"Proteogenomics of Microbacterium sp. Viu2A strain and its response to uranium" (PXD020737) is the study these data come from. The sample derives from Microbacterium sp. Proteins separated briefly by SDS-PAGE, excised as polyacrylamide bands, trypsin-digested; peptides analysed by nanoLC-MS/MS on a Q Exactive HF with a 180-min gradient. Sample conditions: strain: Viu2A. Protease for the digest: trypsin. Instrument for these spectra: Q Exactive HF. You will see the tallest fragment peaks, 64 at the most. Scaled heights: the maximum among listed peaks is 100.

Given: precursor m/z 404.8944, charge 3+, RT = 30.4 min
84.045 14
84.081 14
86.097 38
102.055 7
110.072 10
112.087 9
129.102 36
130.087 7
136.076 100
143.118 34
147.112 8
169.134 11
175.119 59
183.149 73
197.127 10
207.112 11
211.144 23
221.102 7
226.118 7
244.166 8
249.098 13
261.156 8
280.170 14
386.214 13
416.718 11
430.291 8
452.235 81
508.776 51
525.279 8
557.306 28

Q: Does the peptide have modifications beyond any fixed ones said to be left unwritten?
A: No, nothing to report.

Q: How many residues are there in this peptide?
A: Peptide length = 11 residues.

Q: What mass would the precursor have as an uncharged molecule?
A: Taking the proton mass 1.00728 off the m/z and then multiplying by 3 gives 1211.661 Da.

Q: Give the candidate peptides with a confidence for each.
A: VPLASADEVRR
Match confidence: near certain, 99%

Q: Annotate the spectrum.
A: 84.05 = E-H2O immonium, 86.10 = L/I immonium, 102.06 = E immonium, 112.09 = R-NH3 immonium, 169.13 = a2, 175.12 = y1, 183.15 = internal PL-CO, 197.13 = b2, 211.14 = internal PL, 280.17 = y4^2, 416.72 = y7^2, 430.29 = y3, 452.24 = y8^2, 508.78 = y9^2, 557.31 = y10^2

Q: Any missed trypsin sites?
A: Missed cleavage count: 1; located after R10.

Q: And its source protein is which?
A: methylmalonate-semialdehyde dehydrogenase (CoA acylating) (PWF71_15125, A0AAJ6AN26, Microbacterium maritypicum), residues 36 to 46 (other genes whose proteins hold it: 3).